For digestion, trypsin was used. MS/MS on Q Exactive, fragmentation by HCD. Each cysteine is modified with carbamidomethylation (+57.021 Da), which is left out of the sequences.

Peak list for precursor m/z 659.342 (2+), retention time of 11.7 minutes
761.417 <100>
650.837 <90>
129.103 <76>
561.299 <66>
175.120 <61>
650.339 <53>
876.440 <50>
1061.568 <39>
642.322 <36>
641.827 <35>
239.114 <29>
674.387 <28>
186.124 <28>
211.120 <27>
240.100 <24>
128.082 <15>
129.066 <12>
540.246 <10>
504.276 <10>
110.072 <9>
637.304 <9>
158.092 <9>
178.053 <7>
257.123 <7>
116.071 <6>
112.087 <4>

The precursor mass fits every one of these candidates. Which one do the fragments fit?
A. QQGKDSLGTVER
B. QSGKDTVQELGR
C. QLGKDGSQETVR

It's A: QQGKDSLGTVER.

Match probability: 99%
Peaks accounted for:
112.09: immonium R-NH3
158.09: y1-NH3
175.12: y1
186.12: int(GK)
239.11: b2-H2O
240.10: b2-NH3
257.12: b2
504.28: y4
540.25: b5-NH3
561.30: y5
650.34: p-H2O 2+
650.84: p-NH3 2+
674.39: y6
761.42: y7
876.44: y8
1061.57: y10